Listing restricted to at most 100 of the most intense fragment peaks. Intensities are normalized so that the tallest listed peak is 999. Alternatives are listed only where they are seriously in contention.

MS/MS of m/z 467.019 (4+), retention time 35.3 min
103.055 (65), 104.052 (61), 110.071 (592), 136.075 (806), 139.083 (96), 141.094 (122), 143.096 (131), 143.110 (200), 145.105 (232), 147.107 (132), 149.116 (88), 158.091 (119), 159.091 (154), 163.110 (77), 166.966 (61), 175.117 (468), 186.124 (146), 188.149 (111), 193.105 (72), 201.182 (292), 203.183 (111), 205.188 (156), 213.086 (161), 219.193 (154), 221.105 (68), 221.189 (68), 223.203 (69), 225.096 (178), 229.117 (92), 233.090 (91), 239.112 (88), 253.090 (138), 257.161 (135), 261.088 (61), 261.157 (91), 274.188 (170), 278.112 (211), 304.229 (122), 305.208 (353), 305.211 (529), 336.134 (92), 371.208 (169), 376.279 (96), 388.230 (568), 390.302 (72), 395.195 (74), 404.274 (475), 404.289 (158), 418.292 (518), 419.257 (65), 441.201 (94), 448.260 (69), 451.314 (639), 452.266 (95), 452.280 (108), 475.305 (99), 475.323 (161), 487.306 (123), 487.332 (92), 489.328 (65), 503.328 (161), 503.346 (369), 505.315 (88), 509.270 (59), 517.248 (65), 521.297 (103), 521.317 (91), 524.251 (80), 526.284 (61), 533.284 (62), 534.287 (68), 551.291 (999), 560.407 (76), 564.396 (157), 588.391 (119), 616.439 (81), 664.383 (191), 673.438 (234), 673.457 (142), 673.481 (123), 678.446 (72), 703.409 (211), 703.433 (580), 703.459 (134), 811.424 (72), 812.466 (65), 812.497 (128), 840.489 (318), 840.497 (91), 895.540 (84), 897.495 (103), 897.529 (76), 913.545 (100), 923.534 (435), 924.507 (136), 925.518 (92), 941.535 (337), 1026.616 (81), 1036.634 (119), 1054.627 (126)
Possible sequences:
1. [iTRAQ8plex]-LGLDHTLFIYNVR | 0.99
Modifications: an iTRAQ 8-plex tag on the N-terminus
Elemental formula: C80[13C]7H137N22[15N]O22
Intensity explained: 44%
Backbone bonds with an ion: 12 of 12
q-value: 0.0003
From protein: Ig-like domain-containing protein (CD48, A0ABI7XTJ8)
Species: Felis catus
Order taken from the database: none
Ion assignments:
175.117 → y1
274.188 → y2
388.230 → y3
551.291 → y4
664.383 → y5
418.292 → b1
475.323 → b2
588.391 → b3
703.433 → b4
840.489 → b5
941.535 → b6
1054.627 → b7
158.091 → y1-NH3
257.161 → y2-NH3
371.208 → y3-NH3
533.284 → y4-H2O
923.534 → b6-H2O
390.302 → a1
560.407 → a3
812.497 → a5
913.545 → a6
110.071 → H immonium
136.075 → Y immonium
305.211 → whole tag

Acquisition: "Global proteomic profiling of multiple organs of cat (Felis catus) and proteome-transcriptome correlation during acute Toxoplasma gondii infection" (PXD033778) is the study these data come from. This one is from Felis catus. The sample: time: 7 days post-infection. Digestion of the proteins employed trypsin. The mass spectrometer used for acquisition was TripleTOF 5600.